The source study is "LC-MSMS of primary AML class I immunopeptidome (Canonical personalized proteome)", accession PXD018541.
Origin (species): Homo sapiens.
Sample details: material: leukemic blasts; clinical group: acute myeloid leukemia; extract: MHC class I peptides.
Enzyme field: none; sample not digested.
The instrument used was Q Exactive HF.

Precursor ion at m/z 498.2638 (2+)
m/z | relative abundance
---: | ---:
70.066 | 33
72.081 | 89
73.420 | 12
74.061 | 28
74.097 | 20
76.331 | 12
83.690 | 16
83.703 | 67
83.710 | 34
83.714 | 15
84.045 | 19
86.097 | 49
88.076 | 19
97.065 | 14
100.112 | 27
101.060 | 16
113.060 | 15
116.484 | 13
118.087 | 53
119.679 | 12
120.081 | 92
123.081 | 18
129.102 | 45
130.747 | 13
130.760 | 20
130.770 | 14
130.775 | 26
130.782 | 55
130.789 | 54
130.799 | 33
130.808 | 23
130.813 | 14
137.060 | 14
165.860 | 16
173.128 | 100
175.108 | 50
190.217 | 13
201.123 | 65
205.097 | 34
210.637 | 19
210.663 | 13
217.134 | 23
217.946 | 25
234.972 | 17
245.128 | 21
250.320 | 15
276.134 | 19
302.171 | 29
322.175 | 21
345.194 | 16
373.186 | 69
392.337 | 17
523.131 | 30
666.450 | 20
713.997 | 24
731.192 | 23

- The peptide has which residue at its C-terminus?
  Valine, V.

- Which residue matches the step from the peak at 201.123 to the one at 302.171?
  Spacing 101.048 -> threonine (T), residue mass 101.048.

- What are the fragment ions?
  118.087 y1 +V; 175.108 y2 +G; 322.175 y3 +F; 201.123 b2 +SL; 302.171 b3 +T; 173.128 a2; 373.186 internal PFQ; 70.066 immonium P; 72.081 immonium V; 74.061 immonium T; 84.045 immonium Q-NH3; 86.097 immonium L/I; 120.081 immonium F

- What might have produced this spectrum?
  SLTPFQFGV 98%

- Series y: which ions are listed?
  y1, y2 and y3.

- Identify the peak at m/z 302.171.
  m/z: 302.171 | Ion: b3 | Description: the first 3 residues (SLT), charge 1+

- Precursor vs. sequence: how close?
  m/z calculated: 498.2635. Resulting error: +0.7 ppm.